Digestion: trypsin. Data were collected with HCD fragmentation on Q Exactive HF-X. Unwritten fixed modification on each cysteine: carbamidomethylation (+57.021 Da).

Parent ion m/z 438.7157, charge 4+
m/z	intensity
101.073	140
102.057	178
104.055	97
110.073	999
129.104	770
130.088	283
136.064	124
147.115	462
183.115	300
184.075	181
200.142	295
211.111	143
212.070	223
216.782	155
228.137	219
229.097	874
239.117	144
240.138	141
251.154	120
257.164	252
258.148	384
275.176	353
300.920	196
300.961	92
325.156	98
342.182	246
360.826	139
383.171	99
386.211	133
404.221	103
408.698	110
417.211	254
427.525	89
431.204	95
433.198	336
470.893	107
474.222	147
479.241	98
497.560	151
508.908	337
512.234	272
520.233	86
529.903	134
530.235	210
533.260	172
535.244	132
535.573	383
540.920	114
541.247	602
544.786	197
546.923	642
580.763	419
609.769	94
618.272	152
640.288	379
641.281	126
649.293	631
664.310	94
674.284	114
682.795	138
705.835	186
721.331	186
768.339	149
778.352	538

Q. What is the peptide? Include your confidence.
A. LNNIHTSGHGGMEEQK
Chance of being right: 99%

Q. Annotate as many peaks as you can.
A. Q immonium (101.073) | E immonium (102.057) | M immonium (104.055) | H immonium (110.073) | y1-H2O (129.104) | y1-NH3 (130.088) | y1 (147.115) | a2 (200.142) | b2-NH3 (211.111) | b2 (228.137) | internal NN (229.097) | internal HT (239.117) | internal IH (251.154) | y2-H2O (257.164) | y2-NH3 (258.148) | y2 (275.176) | b3-NH3 (325.156) | b3 (342.182) | internal HTSG (383.171) | y3-H2O (386.211) | y3 (404.221) | y12^3 (433.198) | y13^3 (470.893) | b9-NH3^2 (479.241) | y14^3 (508.908) | y10^2 (530.235) | y4 (533.260) | y15^3 (546.923) | y11^2 (580.763) | y12-H2O^2 (640.288) | y12^2 (649.293) | y5 (664.310) | y13^2 (705.835) | y6 (721.331) | y7 (778.352)

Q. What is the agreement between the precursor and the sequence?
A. Theoretical m/z = 438.7087, thus error = +16.0 ppm.

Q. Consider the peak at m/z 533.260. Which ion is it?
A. m/z 533.260 is labelled y4, which refers to the last 4 residues (EEQK), charge 1+.